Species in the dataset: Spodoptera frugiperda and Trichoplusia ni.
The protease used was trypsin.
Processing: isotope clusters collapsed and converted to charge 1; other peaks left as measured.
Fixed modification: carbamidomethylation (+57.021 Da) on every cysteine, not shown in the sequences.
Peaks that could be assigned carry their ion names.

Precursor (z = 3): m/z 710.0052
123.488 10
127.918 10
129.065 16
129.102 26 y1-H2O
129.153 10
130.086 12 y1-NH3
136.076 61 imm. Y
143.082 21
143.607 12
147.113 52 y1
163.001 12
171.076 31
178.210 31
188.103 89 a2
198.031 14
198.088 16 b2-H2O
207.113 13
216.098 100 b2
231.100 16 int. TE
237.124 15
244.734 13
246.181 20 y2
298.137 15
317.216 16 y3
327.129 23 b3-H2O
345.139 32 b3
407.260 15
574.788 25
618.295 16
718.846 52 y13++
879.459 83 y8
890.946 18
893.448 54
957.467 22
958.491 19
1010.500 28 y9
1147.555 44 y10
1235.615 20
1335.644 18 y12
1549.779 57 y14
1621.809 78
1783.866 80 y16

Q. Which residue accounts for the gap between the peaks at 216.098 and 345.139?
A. gap=129.041; residue=glutamate (E); residue mass=129.043

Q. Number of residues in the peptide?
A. The peptide is 19 residues long.

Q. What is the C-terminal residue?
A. K, that is, lysine.

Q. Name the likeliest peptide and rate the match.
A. NTEYALTTSHMFSAEQAVK
Conf.: 99%
Alternatives: n/a

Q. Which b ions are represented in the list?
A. b2 and b3.

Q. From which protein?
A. Enoyl-CoA delta isomerase 1, mitochondrial-like (LOC113501327, A0A7E5WC77, Trichoplusia ni), residues 181 to 199.

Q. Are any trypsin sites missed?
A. It has none.

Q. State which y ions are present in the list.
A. y1, y2, y3, y8, y9, y10, y12, y13, y14 and y16.